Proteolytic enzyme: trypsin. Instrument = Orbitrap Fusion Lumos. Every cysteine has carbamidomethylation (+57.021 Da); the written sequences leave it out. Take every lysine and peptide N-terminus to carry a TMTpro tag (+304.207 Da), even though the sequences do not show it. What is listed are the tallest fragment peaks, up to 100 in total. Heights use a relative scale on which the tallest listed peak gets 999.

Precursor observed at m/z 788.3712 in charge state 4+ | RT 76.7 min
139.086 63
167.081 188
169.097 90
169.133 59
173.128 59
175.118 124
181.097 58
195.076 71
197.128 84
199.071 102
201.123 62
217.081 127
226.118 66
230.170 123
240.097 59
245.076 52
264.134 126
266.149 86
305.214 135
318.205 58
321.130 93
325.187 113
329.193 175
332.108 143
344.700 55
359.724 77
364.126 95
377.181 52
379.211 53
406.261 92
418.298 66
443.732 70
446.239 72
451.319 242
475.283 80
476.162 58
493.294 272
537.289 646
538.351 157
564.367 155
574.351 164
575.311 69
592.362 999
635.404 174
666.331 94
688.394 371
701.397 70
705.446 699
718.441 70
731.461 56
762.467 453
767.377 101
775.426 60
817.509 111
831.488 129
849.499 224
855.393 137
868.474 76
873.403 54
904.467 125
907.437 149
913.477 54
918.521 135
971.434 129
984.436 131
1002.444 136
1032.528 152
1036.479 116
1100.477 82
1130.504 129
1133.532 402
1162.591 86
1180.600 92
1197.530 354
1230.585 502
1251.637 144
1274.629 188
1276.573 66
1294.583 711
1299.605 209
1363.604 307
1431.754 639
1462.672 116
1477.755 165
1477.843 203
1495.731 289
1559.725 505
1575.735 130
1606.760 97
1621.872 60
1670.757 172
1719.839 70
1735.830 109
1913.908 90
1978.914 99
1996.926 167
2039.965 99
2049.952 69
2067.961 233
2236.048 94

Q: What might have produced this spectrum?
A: TSVLGSSEDAIEPVS[Phospho]PPEGM[Oxidation]TEPGHAR
P(correct): 99%

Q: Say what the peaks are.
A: 169.13 -> PV-CO internal; 175.12 -> y1; 197.13 -> PV internal; 199.07 -> SE-H2O internal; 217.08 -> SE internal; 245.08 -> ED internal; 305.21 -> tag ion; 332.11 -> SED internal; 364.13 -> PVS[Phospho] internal; 406.26 -> b1; 475.28 -> b2-H2O; 493.29 -> b2; 537.29 -> y5; 564.37 -> a3; 574.35 -> b3-H2O; 592.36 -> b3; 666.33 -> y6; 705.45 -> b4; 762.47 -> b5; 767.38 -> y7; 831.49 -> b6-H2O; 849.50 -> b6; 907.44 -> y9-CH4SO; 918.52 -> b7-H2O; 971.43 -> y9; 1036.48 -> y10-CH4SO; 1100.48 -> y10; 1133.53 -> y11-CH4SO; 1162.59 -> b9-H2O; 1180.60 -> b9; 1197.53 -> y11; 1230.59 -> y12-CH4SO; 1251.64 -> b10; 1276.57 -> y12-H2O; 1294.58 -> y12; 1363.60 -> y13-H3PO4; 1462.67 -> y14-H3PO4; 1559.73 -> y15-H3PO4; 1575.74 -> prec^2+

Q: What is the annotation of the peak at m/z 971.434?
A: The identity of the m/z 971.434 peak is y9: the last 9 residues (GMTEPGHAR), charge 1+.